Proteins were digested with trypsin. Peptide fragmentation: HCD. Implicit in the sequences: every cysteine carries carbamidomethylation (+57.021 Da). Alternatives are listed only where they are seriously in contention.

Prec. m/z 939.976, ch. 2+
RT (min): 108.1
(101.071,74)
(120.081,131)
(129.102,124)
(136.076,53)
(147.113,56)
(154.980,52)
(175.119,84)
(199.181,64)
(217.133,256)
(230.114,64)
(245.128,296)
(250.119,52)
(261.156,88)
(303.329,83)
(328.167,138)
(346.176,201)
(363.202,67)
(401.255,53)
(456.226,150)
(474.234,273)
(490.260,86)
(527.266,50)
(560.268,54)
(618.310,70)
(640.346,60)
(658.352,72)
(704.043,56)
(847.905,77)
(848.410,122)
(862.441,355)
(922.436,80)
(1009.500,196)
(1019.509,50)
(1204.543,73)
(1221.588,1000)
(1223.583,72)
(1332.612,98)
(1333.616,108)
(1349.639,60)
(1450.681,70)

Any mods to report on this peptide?
Negative.

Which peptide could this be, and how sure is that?
LAPFTQPDFPFQTQNK
P(correct): 99%
Other contenders: n/a

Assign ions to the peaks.
1221.588 → y10
862.441 → y7
245.128 → internal PF
474.234 → internal PFTQ
217.133 → internal PF-CO
346.176 → internal PFT
1009.500 → y8
120.081 → imm F
129.102 → y1-H2O
848.410 → y14(2+)+i
1333.616 → y11-NH3+i
1332.612 → y11-NH3
261.156 → y2
490.260 → y4
847.905 → y14(2+)
101.071 → imm Q
1204.543 → y10-NH3
658.352 → b6
618.310 → y5
1450.681 → y12
230.114 → internal TQ
1349.639 → y11
640.346 → b6-H2O
147.113 → y1

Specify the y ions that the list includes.
y1, y2, y4, y5, y7, y8, y10, y11, y12 and y14.

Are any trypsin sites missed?
Missed sites: 0.